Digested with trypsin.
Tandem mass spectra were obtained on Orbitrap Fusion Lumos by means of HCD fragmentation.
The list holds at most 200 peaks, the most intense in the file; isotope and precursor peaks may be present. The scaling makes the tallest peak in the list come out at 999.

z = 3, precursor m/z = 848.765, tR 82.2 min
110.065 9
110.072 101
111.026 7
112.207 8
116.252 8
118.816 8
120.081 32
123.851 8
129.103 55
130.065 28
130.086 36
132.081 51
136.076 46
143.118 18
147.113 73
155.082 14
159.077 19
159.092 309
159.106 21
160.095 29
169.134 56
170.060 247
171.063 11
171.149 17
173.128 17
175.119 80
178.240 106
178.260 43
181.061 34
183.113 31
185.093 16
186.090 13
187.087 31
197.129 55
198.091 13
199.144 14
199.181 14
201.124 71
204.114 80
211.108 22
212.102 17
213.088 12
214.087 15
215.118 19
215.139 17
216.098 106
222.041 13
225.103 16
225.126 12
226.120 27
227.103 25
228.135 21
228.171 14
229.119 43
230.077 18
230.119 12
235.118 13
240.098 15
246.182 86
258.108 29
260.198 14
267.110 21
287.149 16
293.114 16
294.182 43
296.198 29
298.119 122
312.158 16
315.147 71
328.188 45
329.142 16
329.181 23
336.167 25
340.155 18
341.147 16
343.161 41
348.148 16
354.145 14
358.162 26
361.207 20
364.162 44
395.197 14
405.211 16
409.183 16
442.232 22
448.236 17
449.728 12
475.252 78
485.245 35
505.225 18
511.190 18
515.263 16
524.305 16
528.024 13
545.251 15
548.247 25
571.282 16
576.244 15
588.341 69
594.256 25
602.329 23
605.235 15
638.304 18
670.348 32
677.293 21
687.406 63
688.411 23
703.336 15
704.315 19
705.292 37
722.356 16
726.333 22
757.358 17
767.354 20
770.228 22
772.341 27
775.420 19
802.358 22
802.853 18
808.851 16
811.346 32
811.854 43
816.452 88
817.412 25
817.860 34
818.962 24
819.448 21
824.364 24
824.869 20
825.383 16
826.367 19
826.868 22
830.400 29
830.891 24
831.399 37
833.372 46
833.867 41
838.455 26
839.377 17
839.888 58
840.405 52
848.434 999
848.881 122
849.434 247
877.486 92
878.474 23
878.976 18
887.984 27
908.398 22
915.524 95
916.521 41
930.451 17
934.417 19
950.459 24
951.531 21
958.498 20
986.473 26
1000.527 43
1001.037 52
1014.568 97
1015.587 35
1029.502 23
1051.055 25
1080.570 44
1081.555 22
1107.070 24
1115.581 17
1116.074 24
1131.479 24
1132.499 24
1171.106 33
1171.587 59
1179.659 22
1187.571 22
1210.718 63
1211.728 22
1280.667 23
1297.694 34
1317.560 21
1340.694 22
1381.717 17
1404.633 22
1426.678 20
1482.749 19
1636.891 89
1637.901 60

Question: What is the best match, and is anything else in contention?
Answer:
* WQETPEHPGGQSPVVVEVLNDVK (secure)

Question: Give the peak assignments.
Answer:
110.072 → imm. H
129.103 → y1-H2O
130.086 → y1-NH3
147.113 → y1
159.092 → imm. W
160.095 → imm. W 13C
212.102 → int. PGG
228.171 → y2-H2O
246.182 → y2
287.149 → a2
296.198 → int. PVV
298.119 → b2-NH3
315.147 → b2
328.188 → int. VVE
343.161 → int. LND
361.207 → y3
364.162 → int. PEH
442.232 → int. VLND
475.252 → y4
588.341 → y5
687.406 → y6
688.411 → y6 13C
816.452 → y7
818.962 → y16^2
878.474 → y17-H2O^2
878.976 → y17-H2O^2 13C
908.398 → b7
915.524 → y8
916.521 → y8 13C
1000.527 → y19^2
1001.037 → y19^2 13C
1014.568 → y9
1051.055 → y20^2
1107.070 → y21-NH3^2
1115.581 → y21^2
1116.074 → y21^2 13C
1171.106 → y22-NH3^2
1210.718 → y11
1211.728 → y11 13C
1317.560 → b12-NH3
1636.891 → y16
1637.901 → y16 13C
Probably mixed in: SQIFSTAADNQTTVEIHVLQGER/3 at m/z 848.76, with y1 175.119, b2 216.098, b3 329.181, y5 602.329, y7 838.455, y10 1179.659